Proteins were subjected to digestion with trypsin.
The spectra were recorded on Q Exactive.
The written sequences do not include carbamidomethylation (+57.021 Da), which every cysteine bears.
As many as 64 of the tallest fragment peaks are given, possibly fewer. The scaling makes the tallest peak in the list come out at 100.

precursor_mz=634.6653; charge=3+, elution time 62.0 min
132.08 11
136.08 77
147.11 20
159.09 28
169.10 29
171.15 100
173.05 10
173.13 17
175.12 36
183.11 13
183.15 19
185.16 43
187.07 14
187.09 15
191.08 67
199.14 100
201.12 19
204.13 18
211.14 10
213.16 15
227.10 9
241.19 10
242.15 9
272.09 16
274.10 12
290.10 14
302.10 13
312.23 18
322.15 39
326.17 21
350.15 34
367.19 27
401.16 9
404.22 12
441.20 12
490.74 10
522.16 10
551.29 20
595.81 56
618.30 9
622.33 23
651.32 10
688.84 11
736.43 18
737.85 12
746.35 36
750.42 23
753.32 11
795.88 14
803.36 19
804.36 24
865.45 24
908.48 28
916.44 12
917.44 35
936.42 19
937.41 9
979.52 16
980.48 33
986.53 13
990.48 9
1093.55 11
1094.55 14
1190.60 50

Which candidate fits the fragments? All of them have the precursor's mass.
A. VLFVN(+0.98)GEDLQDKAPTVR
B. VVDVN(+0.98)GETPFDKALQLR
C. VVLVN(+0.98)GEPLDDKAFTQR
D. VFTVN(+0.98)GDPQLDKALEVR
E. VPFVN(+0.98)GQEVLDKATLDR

C

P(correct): 99%
Assignments:
171.15  a2
173.05  int. N(+0.98)G
175.12  y1
183.15  int. PL-CO
185.16  int. VL-CO
187.07  int. GE
199.14  b2
211.14  int. PL
213.16  int. VL
227.10  int. EP
302.10  int. N(+0.98)GE
312.23  b3
326.17  int. PLD
404.22  y3
441.20  int. PLDD
490.74  y8(2+)
551.29  y4
595.81  y10(2+)
622.33  y5
651.32  y11-H2O(2+)
688.84  y12(2+)
737.85  y13-NH3(2+)
746.35  y13(2+)
750.42  y6
795.88  y14(2+)
865.45  y7
980.48  y8
1093.55  y9
1094.55  y9 M+1
1190.60  y10